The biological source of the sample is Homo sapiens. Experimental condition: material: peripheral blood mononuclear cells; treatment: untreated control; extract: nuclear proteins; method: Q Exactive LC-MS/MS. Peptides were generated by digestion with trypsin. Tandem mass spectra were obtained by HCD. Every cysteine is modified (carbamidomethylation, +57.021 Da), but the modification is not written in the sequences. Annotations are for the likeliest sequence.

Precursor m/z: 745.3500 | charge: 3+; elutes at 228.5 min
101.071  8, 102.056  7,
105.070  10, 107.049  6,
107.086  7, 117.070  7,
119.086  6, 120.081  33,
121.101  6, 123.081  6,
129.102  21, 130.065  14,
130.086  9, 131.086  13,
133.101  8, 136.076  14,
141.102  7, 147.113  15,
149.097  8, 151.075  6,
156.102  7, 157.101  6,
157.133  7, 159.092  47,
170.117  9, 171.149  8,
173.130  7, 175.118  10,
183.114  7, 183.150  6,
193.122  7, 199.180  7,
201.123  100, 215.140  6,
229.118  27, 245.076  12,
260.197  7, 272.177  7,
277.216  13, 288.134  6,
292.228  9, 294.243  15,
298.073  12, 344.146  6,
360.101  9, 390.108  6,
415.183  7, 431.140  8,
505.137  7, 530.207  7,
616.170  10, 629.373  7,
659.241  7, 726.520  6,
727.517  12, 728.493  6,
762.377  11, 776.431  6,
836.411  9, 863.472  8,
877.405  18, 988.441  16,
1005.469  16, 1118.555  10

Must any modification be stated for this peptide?
None.

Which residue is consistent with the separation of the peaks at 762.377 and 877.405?
The residue mass of aspartate (D) is 115.027, which matches the gap of 115.028.

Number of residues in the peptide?
It contains 19 residues.

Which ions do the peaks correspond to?
* 147.11 = y1 +K
* 260.20 = y2 +L
* 762.38 = y6
* 877.41 = y7 +D
* 1005.47 = y8 +Q
* 1118.56 = y9 +I
* 229.12 = b2 +DI
* 415.18 = b4 +AD
* 530.21 = b5 +D
* 659.24 = b6 +E
* 129.10 = y1-H2O
* 130.09 = y1-NH3
* 988.44 = y8-NH3
* 201.12 = a2
* 344.15 = int. DEV
* 360.10 = int. DDE
* 390.11 = int. DCN
* 431.14 = int. ADDE
* 505.14 = int. DCND
* 101.07 = Q immonium
* 102.06 = E immonium
* 159.09 = W immonium

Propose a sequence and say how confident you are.
* DIADDEVATWIQDCNDLLK, 0.99

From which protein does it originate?
Nesprin-1 (SYNE1, Q8NF91), residues 7273 to 7291.

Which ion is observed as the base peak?
The peak at m/z 201.123 belongs to a2, i.e. the first 2 residues (DI), charge 1+, minus CO.

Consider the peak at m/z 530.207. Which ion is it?
You are looking at b5 at m/z 530.207, which corresponds to the first 5 residues (DIADD), charge 1+.

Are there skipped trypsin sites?
The peptide contains none.